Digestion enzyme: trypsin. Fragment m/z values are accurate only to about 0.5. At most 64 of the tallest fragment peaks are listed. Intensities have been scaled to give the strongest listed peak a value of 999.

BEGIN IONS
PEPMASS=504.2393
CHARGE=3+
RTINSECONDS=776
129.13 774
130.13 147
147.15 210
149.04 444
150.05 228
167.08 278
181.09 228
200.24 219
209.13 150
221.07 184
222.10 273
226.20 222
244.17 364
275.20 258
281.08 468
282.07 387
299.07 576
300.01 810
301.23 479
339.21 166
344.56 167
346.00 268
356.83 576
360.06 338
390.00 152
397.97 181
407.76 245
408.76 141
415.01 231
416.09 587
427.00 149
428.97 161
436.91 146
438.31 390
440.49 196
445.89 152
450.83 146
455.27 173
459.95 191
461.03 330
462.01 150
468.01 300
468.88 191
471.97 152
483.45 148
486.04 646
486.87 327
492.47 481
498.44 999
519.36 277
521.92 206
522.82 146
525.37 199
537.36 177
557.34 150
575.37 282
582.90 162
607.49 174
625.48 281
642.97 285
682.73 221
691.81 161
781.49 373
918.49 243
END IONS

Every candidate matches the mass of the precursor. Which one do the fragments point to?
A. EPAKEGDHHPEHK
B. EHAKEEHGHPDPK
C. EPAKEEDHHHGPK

C = EPAKEEDHHHGPK. For the b and y ions, the match counts are 5 for A, 7 for B and 12 for C.

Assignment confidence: 99%
Interpreted peaks: precursor-H2O³⁺ 498.44; y1-H2O 129.13; y6²⁺ 356.83; y4 438.31; y2 244.17; y11²⁺ 642.97; y5 575.37; b11-H2O²⁺ 625.48; y2-H2O 226.20; y1 147.15; b8-H2O²⁺ 459.95; b9²⁺ or b5-H2O 537.36; y10²⁺ 607.49; y12²⁺ 691.81; b2-H2O 209.13; y5-H2O 557.34